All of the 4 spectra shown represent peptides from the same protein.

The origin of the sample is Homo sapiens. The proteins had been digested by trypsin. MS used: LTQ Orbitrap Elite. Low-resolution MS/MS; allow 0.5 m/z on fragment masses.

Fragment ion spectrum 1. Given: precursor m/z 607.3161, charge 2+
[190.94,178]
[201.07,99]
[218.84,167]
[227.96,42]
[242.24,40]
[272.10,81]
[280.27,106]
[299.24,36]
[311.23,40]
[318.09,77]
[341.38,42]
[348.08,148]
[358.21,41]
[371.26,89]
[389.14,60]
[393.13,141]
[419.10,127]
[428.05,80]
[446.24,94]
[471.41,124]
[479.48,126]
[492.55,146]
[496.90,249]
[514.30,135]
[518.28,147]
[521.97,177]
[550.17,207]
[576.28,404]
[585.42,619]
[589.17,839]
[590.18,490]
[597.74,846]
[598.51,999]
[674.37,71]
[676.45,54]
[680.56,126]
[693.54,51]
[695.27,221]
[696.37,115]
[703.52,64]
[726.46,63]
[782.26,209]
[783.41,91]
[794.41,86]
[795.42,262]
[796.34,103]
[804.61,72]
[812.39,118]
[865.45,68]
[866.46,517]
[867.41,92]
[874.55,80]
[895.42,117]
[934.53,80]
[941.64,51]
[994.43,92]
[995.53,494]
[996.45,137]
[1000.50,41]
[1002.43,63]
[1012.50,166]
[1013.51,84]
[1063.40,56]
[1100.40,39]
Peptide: AFEADSTVIEK[+4.0251] - very high
Identified fragments:
598.51 p-H2O²⁺
866.46 y8
995.53 y9
576.28 y5-NH3
795.42 y7
190.94 a2
348.08 b3
393.13 y3
996.45 y9 M+1
419.10 b4
280.27 y2
796.34 y7 M+1
201.07 b2-H2O
867.41 y8 M+1
934.53 b9
389.14 y7-H2O²⁺
1063.40 b10

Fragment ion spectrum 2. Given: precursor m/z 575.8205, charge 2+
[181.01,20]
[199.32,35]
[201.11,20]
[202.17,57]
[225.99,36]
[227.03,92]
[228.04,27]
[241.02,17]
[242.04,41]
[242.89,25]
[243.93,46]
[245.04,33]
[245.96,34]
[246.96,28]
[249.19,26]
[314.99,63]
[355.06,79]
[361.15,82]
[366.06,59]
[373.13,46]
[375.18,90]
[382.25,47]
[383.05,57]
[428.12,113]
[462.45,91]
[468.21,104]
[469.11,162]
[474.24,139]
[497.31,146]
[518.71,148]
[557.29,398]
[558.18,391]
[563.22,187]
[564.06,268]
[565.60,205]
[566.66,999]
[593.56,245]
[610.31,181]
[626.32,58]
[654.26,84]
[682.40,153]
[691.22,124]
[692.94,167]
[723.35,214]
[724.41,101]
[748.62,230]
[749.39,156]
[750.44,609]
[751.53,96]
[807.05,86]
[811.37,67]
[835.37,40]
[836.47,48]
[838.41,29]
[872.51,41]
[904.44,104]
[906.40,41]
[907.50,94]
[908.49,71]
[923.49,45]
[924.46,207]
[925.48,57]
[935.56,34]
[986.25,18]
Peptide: DQALILMNAR[+6.0201] - very high
Identified fragments:
566.66 p-H2O²⁺
723.35 y6
610.31 y5
497.31 y4
428.12 b4
724.41 y6 M+1
907.50 y8
227.03 b2-NH3
654.26 b6
314.99 b3
366.06 y3
626.32 a6
836.47 y7
243.93 b2
225.99 b2-H2O
181.01 y1

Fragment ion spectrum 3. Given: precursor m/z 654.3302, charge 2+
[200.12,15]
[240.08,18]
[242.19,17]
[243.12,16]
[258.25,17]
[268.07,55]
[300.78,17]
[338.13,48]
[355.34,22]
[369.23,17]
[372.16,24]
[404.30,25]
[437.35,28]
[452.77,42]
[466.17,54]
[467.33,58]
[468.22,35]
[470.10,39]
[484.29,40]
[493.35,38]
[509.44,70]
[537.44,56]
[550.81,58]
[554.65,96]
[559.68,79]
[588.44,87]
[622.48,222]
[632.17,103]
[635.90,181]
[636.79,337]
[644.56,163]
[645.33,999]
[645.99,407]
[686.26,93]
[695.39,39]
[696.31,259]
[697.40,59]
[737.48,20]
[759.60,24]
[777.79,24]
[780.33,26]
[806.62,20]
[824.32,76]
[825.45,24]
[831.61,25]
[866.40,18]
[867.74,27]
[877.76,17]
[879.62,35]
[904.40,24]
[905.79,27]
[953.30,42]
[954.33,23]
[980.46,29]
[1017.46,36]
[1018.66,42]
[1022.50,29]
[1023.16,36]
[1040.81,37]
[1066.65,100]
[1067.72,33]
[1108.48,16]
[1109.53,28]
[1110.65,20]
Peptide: QLLEQPESDSR[+6.0201] - very high
Identified fragments:
645.33 p-H2O²⁺
696.31 y6
1066.65 y9
824.32 y7
697.40 y6 M+1
467.33 b4-NH3
268.07 y2
466.17 b4-H2O
338.13 b3-NH3
953.30 y8
484.29 b4
470.10 y4
1067.72 y9 M+1
1022.50 b9-H2O
1109.53 b10-H2O
825.45 y7 M+1
954.33 y8 M+1
355.34 b3
1110.65 b10-H2O M+1

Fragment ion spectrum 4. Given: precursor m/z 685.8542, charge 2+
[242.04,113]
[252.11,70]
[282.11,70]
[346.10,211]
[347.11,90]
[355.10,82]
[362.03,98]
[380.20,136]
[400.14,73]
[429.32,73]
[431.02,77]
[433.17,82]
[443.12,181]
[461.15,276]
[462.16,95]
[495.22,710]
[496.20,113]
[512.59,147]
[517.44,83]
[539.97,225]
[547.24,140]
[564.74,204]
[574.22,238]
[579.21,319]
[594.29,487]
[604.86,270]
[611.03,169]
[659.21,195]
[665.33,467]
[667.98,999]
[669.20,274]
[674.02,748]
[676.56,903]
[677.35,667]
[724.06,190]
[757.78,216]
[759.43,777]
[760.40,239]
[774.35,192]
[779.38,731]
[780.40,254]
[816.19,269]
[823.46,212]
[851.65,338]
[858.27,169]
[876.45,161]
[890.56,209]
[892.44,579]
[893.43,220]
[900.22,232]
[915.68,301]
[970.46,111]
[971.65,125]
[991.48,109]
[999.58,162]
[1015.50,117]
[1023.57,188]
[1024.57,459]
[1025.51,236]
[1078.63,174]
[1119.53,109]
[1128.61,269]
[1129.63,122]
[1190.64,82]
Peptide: EYSVLNAVDQAR[+6.0201] - very high
Identified fragments:
676.56 p-H2O²⁺
779.38 y7
495.22 y4
892.44 y8
594.29 y5
665.33 y6
461.15 b4-H2O
780.40 y7 M+1
574.22 b5-H2O
539.97 y10²⁺
893.43 y8 M+1
1078.63 y10
876.45 b8
380.20 y3 or b3
496.20 y4 M+1
991.48 y9 or b9
1119.53 b10
362.03 b3-H2O
462.16 b4-H2O M+1
1190.64 b11
252.11 y2

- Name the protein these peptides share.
  Utrophin (UTRN, P46939).